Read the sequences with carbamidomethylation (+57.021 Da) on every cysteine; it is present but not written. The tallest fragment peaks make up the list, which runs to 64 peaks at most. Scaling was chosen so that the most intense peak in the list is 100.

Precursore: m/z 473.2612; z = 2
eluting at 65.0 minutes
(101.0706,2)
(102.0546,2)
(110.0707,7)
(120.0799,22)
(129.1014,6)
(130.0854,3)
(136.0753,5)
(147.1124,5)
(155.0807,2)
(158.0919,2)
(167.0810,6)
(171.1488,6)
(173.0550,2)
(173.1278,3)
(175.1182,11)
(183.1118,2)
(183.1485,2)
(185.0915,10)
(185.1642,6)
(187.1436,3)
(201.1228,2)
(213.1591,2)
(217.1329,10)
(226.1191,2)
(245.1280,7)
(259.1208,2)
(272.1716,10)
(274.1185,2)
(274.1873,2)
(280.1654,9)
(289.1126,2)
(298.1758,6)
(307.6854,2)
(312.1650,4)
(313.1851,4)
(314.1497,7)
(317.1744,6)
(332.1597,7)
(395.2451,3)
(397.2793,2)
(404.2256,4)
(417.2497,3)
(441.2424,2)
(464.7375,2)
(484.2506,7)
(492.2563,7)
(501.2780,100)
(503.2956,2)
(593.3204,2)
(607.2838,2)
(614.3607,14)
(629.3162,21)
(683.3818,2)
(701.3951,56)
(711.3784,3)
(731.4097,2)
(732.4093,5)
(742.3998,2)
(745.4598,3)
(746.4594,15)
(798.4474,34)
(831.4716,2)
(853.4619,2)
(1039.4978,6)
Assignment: FPSLPGATR - near certain
PTMs: none; Monoisotopic mass: 944.5080 Da; Share of listed intensity explained: 66%; Bonds covered: 6 of 8; Protein match: Uncharacterized protein (g.20558, A0A1B6FDH6); Residues: 89-97; Residues the ladder does not order: G6-T8
Explained peaks:
(101.0706,2) n/a
(102.0546,2) n/a
(110.0707,7) n/a
(120.0799,22) imm(F)
(129.1014,6) n/a
(130.0854,3) n/a
(136.0753,5) n/a
(147.1124,5) n/a
(155.0807,2) int. PG
(158.0919,2) y1-NH3
(167.0810,6) int. PS-H2O
(171.1488,6) n/a
(173.0550,2) n/a
(173.1278,3) int. SL-CO
(175.1182,11) y1
(183.1118,2) int. SL-H2O
(183.1485,2) n/a
(185.0915,10) int. PS
(185.1642,6) n/a
(187.1436,3) n/a
(201.1228,2) int. SL
(213.1591,2) n/a
(217.1329,10) a2
(226.1191,2) int. PGA
(245.1280,7) b2
(259.1208,2) n/a
(272.1716,10) n/a
(274.1185,2) n/a
(274.1873,2) n/a
(280.1654,9) int. PSL-H2O
(289.1126,2) n/a
(298.1758,6) int. PSL
(307.6854,2) y6 2+
(312.1650,4) n/a
(313.1851,4) n/a
(314.1497,7) b3-H2O
(317.1744,6) n/a
(332.1597,7) b3
(395.2451,3) n/a
(397.2793,2) n/a
(404.2256,4) y4
(417.2497,3) n/a
(441.2424,2) n/a
(464.7375,2) n/a
(484.2506,7) y5-NH3
(492.2563,7) n/a
(501.2780,100) y5
(503.2956,2) n/a
(593.3204,2) n/a
(607.2838,2) n/a
(614.3607,14) y6
(629.3162,21) n/a
(683.3818,2) y7-H2O
(701.3951,56) y7
(711.3784,3) n/a
(731.4097,2) n/a
(732.4093,5) n/a
(742.3998,2) n/a
(745.4598,3) n/a
(746.4594,15) n/a
(798.4474,34) y8
(831.4716,2) n/a
(853.4619,2) n/a
(1039.4978,6) n/a

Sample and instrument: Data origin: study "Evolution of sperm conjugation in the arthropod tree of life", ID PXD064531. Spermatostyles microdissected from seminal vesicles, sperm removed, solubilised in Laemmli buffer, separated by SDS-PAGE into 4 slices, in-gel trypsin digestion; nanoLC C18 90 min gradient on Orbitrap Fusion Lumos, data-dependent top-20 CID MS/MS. Recorded for this sample: organism: Cuerna striata; material: spermatostyles (pooled from several males); extract: SDS-PAGE gel slice, in-gel tryptic digest; fraction: gel slice 2. Protease for the digest: trypsin. Analysis was carried out on Orbitrap Fusion Lumos.